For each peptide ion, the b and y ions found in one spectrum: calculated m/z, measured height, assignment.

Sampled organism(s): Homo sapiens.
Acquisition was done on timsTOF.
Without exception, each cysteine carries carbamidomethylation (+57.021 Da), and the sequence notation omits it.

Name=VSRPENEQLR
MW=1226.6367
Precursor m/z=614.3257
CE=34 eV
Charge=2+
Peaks
288.203 | 17 = y2
343.209 | 57 = b3
416.262 | 19 = y3
545.304 | 24 = y4
569.304 | 36 = b5
659.347 | 43 = y5
683.347 | 64 = b6
788.390 | 14 = y6
812.390 | 39 = b7
885.442 | 100 = y7
940.448 | 38 = b8
1053.532 | 8 = b9

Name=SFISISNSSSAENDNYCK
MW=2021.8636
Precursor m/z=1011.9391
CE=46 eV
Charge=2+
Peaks
307.143 | 44 = y2
348.192 | 100 = b3
435.224 | 93 = b4
470.207 | 64 = y3
548.308 | 43 = b5
584.250 | 37 = y4
635.340 | 45 = b6
813.320 | 58 = y6
836.415 | 76 = b8
942.362 | 32 = y7
1010.479 | 55 = b10
1013.399 | 29 = y8
1100.431 | 45 = y9
1187.463 | 36 = y10
1274.495 | 56 = y11
1388.538 | 38 = y12
1675.686 | 56 = y15

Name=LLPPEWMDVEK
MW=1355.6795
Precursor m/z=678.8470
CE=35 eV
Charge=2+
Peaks
227.175 | 83 = b2
276.155 | 68 = y2
375.224 | 61 = y3
490.251 | 29 = y4
621.291 | 69 = y5
807.371 | 46 = y6
936.413 | 77 = y7
1033.466 | 100 = y8
1130.519 | 75 = y9

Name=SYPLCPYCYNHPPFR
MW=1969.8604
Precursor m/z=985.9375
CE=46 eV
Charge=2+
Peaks
419.240 | 100 = y3
461.239 | 51 = b4
516.293 | 46 = y4
621.270 | 63 = b5
653.352 | 58 = y5
930.458 | 25 = y7
1350.605 | 37 = y10
1455.582 | 23 = b11

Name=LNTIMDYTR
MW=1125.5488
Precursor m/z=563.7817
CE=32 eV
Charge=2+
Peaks
329.182 | 73 = b3
439.230 | 39 = y3
554.257 | 42 = y4
573.307 | 51 = b5
685.297 | 100 = y5
798.381 | 40 = y6
899.429 | 78 = y7
1013.472 | 19 = y8

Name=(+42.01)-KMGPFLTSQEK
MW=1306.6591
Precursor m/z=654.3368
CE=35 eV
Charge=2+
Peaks
456.228 | 74 = b4
491.246 | 19 = y4
592.294 | 99 = y5
603.296 | 33 = b5
705.378 | 100 = y6
716.380 | 53 = b6
817.428 | 13 = b7
1032.518 | 70 = b9

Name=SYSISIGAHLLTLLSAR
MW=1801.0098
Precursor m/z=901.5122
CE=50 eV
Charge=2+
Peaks
251.103 | 100 = b2
338.135 | 85 = b3
446.272 | 68 = y4
451.219 | 98 = b4
538.251 | 44 = b5
559.356 | 25 = y5
651.335 | 59 = b6
660.404 | 35 = y6
708.356 | 46 = b7
773.488 | 44 = y7
886.572 | 58 = y8
916.452 | 50 = b9
1023.631 | 92 = y9
1029.536 | 31 = b10
1094.668 | 39 = y10
1142.620 | 23 = b11
1151.690 | 35 = y11
1243.668 | 21 = b12
1264.774 | 14 = y12
1351.806 | 37 = y13

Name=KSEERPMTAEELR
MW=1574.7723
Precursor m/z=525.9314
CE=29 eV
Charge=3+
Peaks
288.203 | 100 = y2
616.309 | 37 = y10²⁺
617.325 | 99 = y5
718.373 | 33 = y6
724.346 | 86 = y12²⁺
849.413 | 56 = y7
946.466 | 44 = y8

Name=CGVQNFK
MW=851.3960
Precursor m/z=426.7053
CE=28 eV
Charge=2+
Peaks
218.059 | 55 = b2
294.181 | 67 = y2
317.128 | 59 = b3
408.224 | 100 = y3
445.186 | 63 = b4
536.283 | 43 = y4
635.351 | 65 = y5
692.373 | 76 = y6
706.298 | 20 = b6

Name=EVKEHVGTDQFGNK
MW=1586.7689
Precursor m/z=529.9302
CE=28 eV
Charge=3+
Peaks
233.126 | 21 = y4²⁺
465.246 | 56 = y4
616.289 | 100 = y11²⁺
623.315 | 37 = b5
680.336 | 33 = y12²⁺
708.331 | 38 = y6
809.379 | 52 = y7
866.400 | 35 = y8
880.452 | 19 = b8
965.469 | 28 = y9
1102.528 | 31 = y10